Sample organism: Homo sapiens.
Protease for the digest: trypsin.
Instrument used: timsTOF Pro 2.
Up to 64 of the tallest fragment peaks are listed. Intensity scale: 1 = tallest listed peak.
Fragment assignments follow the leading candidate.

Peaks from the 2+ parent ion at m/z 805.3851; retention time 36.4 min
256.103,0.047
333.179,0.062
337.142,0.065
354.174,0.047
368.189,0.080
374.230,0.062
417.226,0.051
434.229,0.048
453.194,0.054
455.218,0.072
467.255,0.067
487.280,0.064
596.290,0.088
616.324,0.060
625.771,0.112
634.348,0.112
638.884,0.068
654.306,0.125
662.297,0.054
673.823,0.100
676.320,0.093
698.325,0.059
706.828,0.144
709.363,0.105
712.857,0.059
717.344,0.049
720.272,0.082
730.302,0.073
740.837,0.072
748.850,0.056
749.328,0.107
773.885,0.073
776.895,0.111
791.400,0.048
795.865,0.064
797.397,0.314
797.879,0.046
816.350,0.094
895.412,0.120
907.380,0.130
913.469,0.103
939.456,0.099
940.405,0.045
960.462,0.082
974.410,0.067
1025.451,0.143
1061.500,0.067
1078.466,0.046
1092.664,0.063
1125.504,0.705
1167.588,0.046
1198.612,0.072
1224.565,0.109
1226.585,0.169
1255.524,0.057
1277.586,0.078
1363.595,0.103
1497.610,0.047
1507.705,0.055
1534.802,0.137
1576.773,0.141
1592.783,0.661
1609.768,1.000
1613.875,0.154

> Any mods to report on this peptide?
Yes. Present: oxidation on M9.

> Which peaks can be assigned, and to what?
333.179 y3 | 434.229 y4 | 634.348 y6 | 895.412 y8 | 1125.504 y10 | 1224.565 y11 | 748.850 y14++ | 1277.586 b12 | 616.324 y6-H2O | 960.462 y9-CH4SO | 654.306 y12-H2O++ | 368.189 b4-H2O | 467.255 b5-H2O | 698.325 b7-NH3 | 1609.768 prec

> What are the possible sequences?
INGTVTENM[Oxidation]SLTDAK
Match probability: 99%

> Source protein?
Tight junction protein 1 (TJP1, Q07157), residues 232 to 246.